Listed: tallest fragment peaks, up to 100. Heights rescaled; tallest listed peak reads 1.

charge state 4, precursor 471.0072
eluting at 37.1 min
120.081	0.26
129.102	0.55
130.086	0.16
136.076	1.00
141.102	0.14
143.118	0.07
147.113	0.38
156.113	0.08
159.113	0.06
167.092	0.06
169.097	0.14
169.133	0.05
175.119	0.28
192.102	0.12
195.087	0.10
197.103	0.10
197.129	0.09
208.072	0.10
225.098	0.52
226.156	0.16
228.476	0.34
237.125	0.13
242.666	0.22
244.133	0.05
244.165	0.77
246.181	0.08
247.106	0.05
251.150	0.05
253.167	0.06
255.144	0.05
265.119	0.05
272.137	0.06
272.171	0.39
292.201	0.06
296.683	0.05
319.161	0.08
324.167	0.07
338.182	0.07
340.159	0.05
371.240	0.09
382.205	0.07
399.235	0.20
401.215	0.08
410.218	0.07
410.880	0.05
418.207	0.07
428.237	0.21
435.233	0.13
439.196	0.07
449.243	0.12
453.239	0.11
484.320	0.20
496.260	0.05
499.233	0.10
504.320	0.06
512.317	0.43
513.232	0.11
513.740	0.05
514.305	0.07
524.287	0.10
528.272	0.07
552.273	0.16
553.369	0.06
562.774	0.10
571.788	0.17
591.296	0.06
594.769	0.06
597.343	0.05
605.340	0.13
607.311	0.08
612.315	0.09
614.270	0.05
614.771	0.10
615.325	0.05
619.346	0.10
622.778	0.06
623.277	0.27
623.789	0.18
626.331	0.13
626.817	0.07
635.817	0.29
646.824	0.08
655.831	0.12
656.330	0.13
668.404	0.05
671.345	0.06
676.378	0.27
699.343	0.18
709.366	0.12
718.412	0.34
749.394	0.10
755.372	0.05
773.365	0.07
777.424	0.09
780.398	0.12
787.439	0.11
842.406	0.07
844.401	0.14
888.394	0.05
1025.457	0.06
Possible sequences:
- LREIVGASTNWRDHVK (99%)
PTMs: none; Elemental formula: C82H133N27O24; Matched intensity: 21%; Bonds covered: 8 of 15; Measured neutral mass: 1880.000 Da
Fragment matches:
129.102 → y1-H2O
130.086 → y1-NH3
147.113 → y1
246.181 → y2
253.167 → b2-NH3
371.240 → a3
382.205 → b3-NH3
399.235 → b3
484.320 → a4
512.317 → b4
528.272 → y8^2
571.788 → y9^2
607.311 → y10^2
626.817 → y11-H2O^2
635.817 → y11^2
668.404 → b6

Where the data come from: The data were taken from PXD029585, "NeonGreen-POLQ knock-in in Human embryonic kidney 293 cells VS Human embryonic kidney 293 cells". Sample organism: Homo sapiens. Nuclear extracts (5 mg) immunoprecipitated with mNeonGreen-Trap magnetic agarose beads, on-bead trypsin/LysC digestion, C18 StageTip desalting; label-free nanoLC-MS/MS on Orbitrap Exploris 480. Recorded for this sample: strain: HEK-293T; material: nuclear extract; extract: mNeonGreen-Trap immunoprecipitation. Protein cleavage by trypsin. The mass spectrometer used was Orbitrap Exploris 480, with HCD as the fragmentation method.